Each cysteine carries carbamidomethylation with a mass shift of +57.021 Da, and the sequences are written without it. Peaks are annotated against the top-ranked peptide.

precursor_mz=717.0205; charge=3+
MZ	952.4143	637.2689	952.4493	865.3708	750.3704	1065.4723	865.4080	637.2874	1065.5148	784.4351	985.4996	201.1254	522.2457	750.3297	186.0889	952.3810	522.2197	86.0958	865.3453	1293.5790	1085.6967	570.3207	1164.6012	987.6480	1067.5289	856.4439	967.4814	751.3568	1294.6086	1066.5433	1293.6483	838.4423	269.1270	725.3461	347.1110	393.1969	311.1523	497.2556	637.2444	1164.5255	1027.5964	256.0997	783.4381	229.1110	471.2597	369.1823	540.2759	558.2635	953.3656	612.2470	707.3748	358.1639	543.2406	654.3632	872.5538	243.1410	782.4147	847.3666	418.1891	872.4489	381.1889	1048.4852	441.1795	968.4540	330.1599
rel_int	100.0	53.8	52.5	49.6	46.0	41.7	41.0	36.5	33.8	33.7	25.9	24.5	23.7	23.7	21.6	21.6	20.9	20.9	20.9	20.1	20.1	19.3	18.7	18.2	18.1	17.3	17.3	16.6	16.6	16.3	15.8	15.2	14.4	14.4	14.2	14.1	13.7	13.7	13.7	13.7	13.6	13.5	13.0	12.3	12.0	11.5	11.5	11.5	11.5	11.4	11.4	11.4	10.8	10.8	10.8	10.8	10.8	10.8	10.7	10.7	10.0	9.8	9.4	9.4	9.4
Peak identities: 393.1969 (y3) | 522.2457 (y4) | 637.2689 (y5) | 865.3708 (y7) | 952.4143 (y8) | 1065.4723 (y9) | 1293.5790 (y11) | 186.0889 (b2) | 856.4439 (b8) | 985.4996 (b9) | 847.3666 (y7-18) | 1048.4852 (y9-17) | 269.1270 (b3-18) | 369.1823 (b4-17) | 725.3461 (b7-18) | 838.4423 (b8-18) | 967.4814 (b9-18) | 968.4540 (b9-17) | 1066.5433 (b10-18) | 1067.5289 (b10-17) | 358.1639 (internal EDL) | 86.0958 (imm(L/I))
ID: GQTVEDLLEVLSDIDEMSR
Confidence: 90%
Chemical formula: C89H149N23O36S
Calculated monoisotopic mass: 2148.0256 Da
Precursor error: +6.5 ppm
Cleavages seen: 9 of 18
Protein's organism: Homo sapiens

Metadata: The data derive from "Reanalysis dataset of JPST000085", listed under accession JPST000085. The sample derives from Homo sapiens. The sample: strain: 585A1 induced pluripotent stem cell line; material: cells. Digestion enzyme: trypsin. The data come from TripleTOF 5600.